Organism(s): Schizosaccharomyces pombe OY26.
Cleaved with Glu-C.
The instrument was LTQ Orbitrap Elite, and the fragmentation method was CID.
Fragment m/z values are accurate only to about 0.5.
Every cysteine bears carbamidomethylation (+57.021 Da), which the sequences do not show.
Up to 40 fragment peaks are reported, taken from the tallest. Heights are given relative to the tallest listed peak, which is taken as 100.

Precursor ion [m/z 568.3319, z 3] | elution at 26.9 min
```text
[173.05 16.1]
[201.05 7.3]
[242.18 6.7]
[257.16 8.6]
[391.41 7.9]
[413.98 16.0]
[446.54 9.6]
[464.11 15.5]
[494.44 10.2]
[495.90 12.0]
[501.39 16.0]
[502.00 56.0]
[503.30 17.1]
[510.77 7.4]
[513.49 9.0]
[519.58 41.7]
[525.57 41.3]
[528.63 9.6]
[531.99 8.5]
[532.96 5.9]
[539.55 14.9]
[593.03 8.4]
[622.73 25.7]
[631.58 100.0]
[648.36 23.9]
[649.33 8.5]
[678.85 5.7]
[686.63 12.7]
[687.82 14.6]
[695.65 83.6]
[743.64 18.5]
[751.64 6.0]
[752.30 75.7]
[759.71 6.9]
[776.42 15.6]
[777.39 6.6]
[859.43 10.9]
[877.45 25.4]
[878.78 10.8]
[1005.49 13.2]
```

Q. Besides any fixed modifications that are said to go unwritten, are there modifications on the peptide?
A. No, there is none to report.

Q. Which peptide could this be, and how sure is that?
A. SLLKKKKTQEQSRE
P(correct): 99%

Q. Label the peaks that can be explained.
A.
b2	201.05
y3	391.41
b7^2	413.98
y11^3 or b8^2	464.11
y8-18^2	494.44
y12^3	502.00
y8^2	503.30
b13^3 or b9-18^2	519.58
b9^2	528.63
y13^3	539.55
b10^2	593.03
y10^2	631.58
y5	648.36
y5 iso1	649.33
y11-18^2	686.63
y11^2	695.65
y12^2	752.30
y6	776.42
y6 iso1	777.39
y7-18	859.43
y7	877.45
y8	1005.49

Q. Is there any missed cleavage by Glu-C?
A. 1 in total, after E10.

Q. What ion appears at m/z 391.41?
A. m/z 391.41 is y3: the last 3 residues (SRE), charge 1+.

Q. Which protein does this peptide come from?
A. Large ribosomal subunit protein uL30C (rpl701, O60143), residues 19 to 32.

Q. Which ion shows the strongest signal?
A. The ion y10^2 gives the peak at m/z 631.58; it corresponds to the last 10 residues (KKKTQEQSRE), charge 2+.